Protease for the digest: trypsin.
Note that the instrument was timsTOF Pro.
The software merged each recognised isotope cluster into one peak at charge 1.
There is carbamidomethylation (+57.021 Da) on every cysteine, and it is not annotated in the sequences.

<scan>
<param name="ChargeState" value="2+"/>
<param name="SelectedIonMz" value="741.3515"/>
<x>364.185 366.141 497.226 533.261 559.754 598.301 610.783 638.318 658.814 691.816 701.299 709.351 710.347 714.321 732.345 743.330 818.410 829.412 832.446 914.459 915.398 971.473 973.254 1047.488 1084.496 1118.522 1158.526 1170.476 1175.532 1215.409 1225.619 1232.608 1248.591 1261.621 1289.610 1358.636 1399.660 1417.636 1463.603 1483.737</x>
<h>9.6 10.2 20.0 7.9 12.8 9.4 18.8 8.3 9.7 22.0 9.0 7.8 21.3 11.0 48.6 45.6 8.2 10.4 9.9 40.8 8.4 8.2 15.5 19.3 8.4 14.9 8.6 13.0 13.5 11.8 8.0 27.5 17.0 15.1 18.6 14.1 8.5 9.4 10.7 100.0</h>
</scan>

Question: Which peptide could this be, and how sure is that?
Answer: VYTM[Oxidation]GPPREELSS
Estimated confidence: secure

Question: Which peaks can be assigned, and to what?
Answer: {"364.185": "b3", "559.754": "y10(2+)", "691.816": "y12(2+)", "709.351": "p-CH4SO(2+)", "732.345": "p-H2O(2+)", "914.459": "y8", "971.473": "y9", "1047.488": "b9", "1118.522": "y10", "1158.526": "b10-H2O", "1225.619": "b11-CH4SO", "1261.621": "a11", "1289.610": "b11", "1358.636": "b12-H2O"}

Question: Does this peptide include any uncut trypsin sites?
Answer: Missed cleavage count: 1; located after R8.